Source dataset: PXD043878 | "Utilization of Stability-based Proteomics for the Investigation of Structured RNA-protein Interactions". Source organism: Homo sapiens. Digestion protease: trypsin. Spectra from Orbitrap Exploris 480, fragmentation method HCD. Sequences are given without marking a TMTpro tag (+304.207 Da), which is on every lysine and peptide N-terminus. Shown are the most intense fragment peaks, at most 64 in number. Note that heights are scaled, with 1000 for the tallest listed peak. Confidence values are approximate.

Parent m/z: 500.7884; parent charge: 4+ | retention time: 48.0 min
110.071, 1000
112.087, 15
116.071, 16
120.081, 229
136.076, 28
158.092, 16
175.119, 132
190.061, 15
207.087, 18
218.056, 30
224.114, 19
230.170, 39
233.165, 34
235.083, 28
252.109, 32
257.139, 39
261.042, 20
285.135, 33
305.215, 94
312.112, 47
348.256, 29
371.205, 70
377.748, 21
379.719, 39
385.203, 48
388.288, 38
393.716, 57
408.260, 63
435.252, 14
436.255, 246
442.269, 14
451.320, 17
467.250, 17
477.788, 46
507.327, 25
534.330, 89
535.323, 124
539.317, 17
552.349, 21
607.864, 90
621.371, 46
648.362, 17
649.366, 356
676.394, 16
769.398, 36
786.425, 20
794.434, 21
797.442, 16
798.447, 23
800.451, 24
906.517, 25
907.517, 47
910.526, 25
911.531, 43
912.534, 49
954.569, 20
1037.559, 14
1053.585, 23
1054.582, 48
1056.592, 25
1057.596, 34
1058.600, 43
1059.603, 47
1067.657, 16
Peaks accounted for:
  175.119 y1+ +R
  377.748 y3++ +FK
  442.269 y4++ +E
  954.569 y5+ +A
  477.788 y5++
  1067.657 y6+ +I
  534.330 y6++
  607.864 y7++ +F
  676.394 y8++ +H
  436.255 b1+ +M
  535.323 b2+ +V
  649.366 b3+ +N
  786.425 b4+ +H
  393.716 b4++
  467.250 b5++ +F
  158.092 y1-NH3+
  769.398 b4-NH3+
  385.203 b4-NH3++
  408.260 a1+
  507.327 a2+
  621.371 a3+
  224.114 int(NH-CO)
  252.109 int(NH)
  257.139 int(HF-CO)
  285.135 int(HF)
  110.071 H immonium
  112.087 R-NH3 immonium
  120.081 F immonium
  305.215 cleaved tag
Best hit: MVNHFIAEFKR, 0.99
Modified residues: only the fixed ones; Elemental formula: C80[13C]14H148N20[15N]4O21S; Error: -3.9 ppm; Intensity explained: 74%; Cleavages seen: 9 of 10; From protein: Heat shock cognate 71 kDa protein (HSPA8, P11142); Taxon: Homo sapiens; Measured neutral mass: 1999.124 Da; Order not fixed by the main ion series: F9-K10